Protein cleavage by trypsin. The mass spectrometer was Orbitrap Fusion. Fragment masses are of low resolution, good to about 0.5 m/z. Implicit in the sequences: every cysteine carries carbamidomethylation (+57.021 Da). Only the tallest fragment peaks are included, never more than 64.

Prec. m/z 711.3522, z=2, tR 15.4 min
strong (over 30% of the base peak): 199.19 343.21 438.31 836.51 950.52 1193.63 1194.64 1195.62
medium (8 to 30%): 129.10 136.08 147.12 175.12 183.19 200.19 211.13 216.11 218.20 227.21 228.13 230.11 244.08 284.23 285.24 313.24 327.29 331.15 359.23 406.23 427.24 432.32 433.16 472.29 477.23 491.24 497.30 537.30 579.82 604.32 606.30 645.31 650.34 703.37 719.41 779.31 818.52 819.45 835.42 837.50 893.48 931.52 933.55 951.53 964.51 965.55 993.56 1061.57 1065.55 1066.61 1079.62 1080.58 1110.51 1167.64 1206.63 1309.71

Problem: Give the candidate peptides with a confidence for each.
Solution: LNDENGEIVGYAK
Estimated confidence: 0.99

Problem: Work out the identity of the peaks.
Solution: 1194.64 y11, 950.52 y9, 836.51 y8, 438.31 y4, 1195.62 y11 iso1, 343.21 b3, 228.13 b2, 818.52 y8-H2O, 1079.62 y10, 951.53 y9 iso1, 129.10 y1-H2O, 218.20 y2, 837.50 y8 iso1, 537.30 y5, 211.13 b2-NH3, 650.34 y6, 1061.57 y10-H2O, 933.55 y9-NH3, 147.12 y1, 136.08 immonium Y, 472.29 b4

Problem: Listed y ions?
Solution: y1, y2, y4, y5, y6, y8, y9, y10 and y11.

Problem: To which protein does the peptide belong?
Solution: Metal dependent phosphohydrolase (Nmar_0735, A9A4E2), residues 329 to 341.

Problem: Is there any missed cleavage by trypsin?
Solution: No site was missed.